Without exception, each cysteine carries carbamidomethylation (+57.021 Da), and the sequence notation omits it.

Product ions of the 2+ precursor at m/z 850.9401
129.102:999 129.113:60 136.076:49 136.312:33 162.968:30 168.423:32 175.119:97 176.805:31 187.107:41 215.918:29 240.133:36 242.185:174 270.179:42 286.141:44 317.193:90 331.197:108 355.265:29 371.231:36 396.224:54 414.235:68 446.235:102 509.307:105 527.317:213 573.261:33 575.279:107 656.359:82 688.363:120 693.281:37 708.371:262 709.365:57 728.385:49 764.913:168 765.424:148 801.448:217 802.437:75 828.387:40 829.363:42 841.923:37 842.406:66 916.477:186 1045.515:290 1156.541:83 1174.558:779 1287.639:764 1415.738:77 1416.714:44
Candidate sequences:
#1 GDIKIEEDLIEEAAR 99%
PTMs: none
Monoisotopic mass: 1699.8628 Da
Matched intensity: 67%
Bond coverage: 12 of 14
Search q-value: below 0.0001
Source protein: Phenylalanine--tRNA ligase beta subunit (pheT, A0ABM5LZQ7)
Residues: 461-475
Organism: Bacillus atrophaeus
Measured neutral mass: 1699.866 Da
Order not shown by the fragments: G1-D2
Peak assignments:
129.102 999 ?
129.113 60 imm. R
136.076 49 ?
136.312 33 ?
162.968 30 ?
168.423 32 ?
175.119 97 y1
176.805 31 ?
187.107 41 ?
215.918 29 ?
240.133 36 ?
242.185 174 int IK
270.179 42 ?
286.141 44 b3
317.193 90 y3
331.197 108 ?
355.265 29 ?
371.231 36 int KIE
396.224 54 b4-H2O
414.235 68 b4
446.235 102 y4
509.307 105 b5-H2O
527.317 213 b5
573.261 33 ?
575.279 107 y5
656.359 82 b6
688.363 120 y6
693.281 37 ?
708.371 262 y12++
709.365 57 ?
728.385 49 ?
764.913 168 y13++
765.424 148 ?
801.448 217 y7
802.437 75 ?
828.387 40 ?
829.363 42 ?
841.923 37 prec-H2O++
842.406 66 ?
916.477 186 y8
1045.515 290 y9
1156.541 83 y10-H2O
1174.558 779 y10
1287.639 764 y11
1415.738 77 y12
1416.714 44 ?

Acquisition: Species of origin: Bacillus atrophaeus ATCC 9372. Sample details: strain: ATCC 9372; material: spores; extract: SDS-PAGE single band, trypsin digest. Digestion enzyme: trypsin. Instrument = Q Exactive HF.